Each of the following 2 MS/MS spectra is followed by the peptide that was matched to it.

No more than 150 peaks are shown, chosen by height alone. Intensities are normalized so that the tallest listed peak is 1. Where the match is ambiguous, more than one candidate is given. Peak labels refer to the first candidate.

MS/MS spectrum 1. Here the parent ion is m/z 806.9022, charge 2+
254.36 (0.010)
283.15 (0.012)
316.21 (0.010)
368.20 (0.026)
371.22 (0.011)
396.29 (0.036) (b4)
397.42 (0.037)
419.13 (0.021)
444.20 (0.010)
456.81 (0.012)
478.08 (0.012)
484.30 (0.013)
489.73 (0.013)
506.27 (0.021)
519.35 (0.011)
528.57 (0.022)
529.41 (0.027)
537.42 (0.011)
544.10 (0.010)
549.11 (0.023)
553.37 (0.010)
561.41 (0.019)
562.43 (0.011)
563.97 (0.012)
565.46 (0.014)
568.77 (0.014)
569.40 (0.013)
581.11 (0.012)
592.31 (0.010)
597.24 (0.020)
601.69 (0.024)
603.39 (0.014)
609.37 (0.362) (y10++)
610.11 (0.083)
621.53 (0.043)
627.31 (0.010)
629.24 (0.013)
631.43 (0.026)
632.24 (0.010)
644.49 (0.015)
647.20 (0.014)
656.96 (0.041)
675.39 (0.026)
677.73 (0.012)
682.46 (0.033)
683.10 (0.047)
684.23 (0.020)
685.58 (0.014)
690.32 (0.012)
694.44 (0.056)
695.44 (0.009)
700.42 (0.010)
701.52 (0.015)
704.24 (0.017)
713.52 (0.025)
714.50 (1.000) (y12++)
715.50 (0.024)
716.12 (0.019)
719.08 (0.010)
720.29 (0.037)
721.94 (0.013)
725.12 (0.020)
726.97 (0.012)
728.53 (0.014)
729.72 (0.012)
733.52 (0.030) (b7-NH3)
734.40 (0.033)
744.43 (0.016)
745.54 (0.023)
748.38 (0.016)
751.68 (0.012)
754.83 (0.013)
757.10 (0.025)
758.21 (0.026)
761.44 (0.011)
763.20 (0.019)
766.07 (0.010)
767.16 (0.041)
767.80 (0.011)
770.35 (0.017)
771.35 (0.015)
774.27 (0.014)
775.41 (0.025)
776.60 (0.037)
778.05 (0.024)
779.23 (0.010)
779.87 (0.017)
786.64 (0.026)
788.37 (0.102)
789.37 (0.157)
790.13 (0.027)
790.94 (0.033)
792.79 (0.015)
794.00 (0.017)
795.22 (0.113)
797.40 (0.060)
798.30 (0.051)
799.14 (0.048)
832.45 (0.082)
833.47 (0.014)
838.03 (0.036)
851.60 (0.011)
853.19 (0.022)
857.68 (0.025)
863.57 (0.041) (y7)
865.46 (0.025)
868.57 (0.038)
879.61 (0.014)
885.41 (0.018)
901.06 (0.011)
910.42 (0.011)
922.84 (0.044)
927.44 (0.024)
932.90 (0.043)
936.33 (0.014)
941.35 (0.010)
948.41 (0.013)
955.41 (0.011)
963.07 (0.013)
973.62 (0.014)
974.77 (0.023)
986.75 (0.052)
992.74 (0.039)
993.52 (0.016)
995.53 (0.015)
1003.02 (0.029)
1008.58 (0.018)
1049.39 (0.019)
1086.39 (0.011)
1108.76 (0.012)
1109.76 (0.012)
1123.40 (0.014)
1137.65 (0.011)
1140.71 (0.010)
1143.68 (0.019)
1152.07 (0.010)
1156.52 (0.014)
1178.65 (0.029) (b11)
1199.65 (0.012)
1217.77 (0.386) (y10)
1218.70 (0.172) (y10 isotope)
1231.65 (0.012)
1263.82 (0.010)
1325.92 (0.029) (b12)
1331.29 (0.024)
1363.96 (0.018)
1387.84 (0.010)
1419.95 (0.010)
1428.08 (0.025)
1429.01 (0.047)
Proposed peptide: GQPLPQEELDAM(ox)IR - 99%

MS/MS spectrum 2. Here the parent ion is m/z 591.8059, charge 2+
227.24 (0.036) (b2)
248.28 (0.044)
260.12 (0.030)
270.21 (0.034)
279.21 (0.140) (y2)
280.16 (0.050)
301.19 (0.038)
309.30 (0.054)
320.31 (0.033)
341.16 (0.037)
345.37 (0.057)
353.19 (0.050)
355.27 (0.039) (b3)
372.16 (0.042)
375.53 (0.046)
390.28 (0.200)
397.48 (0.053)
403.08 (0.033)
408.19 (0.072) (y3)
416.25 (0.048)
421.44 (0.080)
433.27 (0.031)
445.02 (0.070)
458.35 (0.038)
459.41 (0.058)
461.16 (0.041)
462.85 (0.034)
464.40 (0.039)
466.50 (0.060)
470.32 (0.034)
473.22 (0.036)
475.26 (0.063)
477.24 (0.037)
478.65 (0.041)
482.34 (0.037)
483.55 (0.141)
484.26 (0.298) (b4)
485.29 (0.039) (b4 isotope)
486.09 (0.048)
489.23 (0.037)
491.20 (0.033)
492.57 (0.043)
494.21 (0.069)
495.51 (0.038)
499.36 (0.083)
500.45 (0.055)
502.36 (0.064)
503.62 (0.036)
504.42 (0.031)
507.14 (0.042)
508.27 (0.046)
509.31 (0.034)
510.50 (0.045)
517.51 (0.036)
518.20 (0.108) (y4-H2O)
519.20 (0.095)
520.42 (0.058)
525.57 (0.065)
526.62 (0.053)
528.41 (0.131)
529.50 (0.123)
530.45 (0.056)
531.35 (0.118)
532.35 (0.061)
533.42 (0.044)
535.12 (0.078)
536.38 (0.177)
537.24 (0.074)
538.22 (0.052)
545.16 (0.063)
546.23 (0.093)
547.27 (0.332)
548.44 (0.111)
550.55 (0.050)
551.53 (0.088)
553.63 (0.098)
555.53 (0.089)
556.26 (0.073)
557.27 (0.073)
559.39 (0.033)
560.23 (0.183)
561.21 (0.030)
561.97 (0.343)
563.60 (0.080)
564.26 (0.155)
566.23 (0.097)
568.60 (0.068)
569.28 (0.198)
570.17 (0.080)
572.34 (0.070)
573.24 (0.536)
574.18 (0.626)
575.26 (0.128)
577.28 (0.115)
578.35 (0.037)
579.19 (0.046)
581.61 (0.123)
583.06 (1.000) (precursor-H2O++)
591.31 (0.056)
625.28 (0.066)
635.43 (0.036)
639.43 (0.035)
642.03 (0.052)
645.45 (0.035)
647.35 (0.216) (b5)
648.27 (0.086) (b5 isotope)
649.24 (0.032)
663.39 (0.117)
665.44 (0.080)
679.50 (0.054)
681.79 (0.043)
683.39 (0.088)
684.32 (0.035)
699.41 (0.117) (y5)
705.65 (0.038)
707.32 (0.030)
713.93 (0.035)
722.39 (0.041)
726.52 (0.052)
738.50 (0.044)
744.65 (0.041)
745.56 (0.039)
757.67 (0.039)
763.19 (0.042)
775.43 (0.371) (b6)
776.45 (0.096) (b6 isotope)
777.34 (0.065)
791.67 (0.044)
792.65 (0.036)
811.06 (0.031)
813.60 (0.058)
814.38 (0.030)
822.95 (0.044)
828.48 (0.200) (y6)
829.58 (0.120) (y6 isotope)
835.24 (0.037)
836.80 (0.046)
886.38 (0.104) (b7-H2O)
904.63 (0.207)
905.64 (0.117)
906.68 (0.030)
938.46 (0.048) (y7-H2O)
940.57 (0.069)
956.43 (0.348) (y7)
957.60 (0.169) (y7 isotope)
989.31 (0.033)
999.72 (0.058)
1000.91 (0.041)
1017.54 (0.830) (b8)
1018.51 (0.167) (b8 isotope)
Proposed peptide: LLKEYQELM(ox) - 99%

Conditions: The sample is from Homo sapiens. Digested with trypsin. Fragmentation by CID; spectra measured on LTQ Orbitrap Velos. Low-resolution MS/MS; allow 0.5 m/z on fragment masses.